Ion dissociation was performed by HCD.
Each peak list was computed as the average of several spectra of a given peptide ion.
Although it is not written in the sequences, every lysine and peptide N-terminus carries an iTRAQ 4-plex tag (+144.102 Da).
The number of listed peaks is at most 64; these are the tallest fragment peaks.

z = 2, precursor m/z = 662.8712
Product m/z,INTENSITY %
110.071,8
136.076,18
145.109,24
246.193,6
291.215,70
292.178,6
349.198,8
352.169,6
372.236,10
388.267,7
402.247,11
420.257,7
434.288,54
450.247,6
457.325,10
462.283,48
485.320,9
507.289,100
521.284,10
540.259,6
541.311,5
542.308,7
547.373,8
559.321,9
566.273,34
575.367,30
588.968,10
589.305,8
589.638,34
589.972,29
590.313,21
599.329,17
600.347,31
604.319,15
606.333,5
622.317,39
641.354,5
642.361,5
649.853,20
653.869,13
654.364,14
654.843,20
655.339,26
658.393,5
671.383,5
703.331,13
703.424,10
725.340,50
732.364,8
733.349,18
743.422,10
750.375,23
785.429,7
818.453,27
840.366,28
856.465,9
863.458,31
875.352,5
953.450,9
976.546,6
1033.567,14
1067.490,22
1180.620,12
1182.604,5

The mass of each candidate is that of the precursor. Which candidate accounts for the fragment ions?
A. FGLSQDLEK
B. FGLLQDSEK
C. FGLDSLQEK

FGLLQDSEK (B). Matched fragment ions of the b and y series: 8 for A, 14 for B and 8 for C.

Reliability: firm, 99%
Peaks accounted for: {"145.109": "cleaved tag", "291.215": "y1+", "292.178": "b1+", "349.198": "b2+", "402.247": "y2-H2O+", "420.257": "y2+", "434.288": "a3+", "462.283": "b3+", "507.289": "y3+", "547.373": "a4+", "575.367": "b4+", "622.317": "y4+", "653.869": "precursor-H2O++", "654.364": "precursor-NH3++", "703.424": "b5+", "732.364": "y5-H2O+", "733.349": "y5-NH3+", "750.375": "y5+", "818.453": "b6+", "863.458": "y6+", "976.546": "y7+", "1033.567": "y8+"}